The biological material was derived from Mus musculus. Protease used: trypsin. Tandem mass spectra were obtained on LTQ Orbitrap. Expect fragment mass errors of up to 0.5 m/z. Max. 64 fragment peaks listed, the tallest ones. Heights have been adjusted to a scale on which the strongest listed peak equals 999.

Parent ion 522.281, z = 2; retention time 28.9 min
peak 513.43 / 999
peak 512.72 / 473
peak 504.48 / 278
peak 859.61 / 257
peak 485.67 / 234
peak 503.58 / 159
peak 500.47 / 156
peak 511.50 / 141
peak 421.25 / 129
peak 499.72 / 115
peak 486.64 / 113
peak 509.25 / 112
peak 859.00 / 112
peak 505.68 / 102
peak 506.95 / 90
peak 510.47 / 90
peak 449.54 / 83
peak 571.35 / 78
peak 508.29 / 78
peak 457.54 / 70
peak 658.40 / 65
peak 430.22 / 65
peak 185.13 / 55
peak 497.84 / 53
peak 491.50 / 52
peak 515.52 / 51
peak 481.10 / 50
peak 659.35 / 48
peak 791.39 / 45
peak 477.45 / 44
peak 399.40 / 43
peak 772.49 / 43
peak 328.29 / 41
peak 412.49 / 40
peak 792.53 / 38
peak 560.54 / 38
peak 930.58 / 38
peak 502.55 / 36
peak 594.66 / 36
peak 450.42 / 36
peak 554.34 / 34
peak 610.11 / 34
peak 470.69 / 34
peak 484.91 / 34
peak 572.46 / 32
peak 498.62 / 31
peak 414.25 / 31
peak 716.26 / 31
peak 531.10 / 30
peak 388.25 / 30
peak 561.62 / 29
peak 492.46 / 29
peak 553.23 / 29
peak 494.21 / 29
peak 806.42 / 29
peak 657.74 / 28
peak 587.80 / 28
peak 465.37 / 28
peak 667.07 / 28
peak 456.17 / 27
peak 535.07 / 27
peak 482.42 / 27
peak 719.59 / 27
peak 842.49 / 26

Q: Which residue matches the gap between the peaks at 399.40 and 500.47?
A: For a gap of 101.07, the match is threonine (T), with residue mass 101.05.

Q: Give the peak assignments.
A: b(2) (185.13) | y(2) (328.29) | y(3) (399.40) | y(8)-18^2+ (421.25) | b(5)-17 (456.17) | y(4) (500.47) | precursor-18^2+ (513.43) | y(5)-17 (554.34) | y(5) (571.35) | y(5) 13C (572.46) | y(6) (658.40) | b(8) (716.26) | y(7) (772.49) | y(8)-17 (842.49) | y(8) (859.61) | y(9) (930.58)

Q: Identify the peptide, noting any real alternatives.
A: IASNSATAFR[+6.0201] (0.99)

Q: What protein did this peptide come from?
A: Collagen alpha-3(VI) chain (Col6a3, E9PWQ3), residues 1786 to 1795.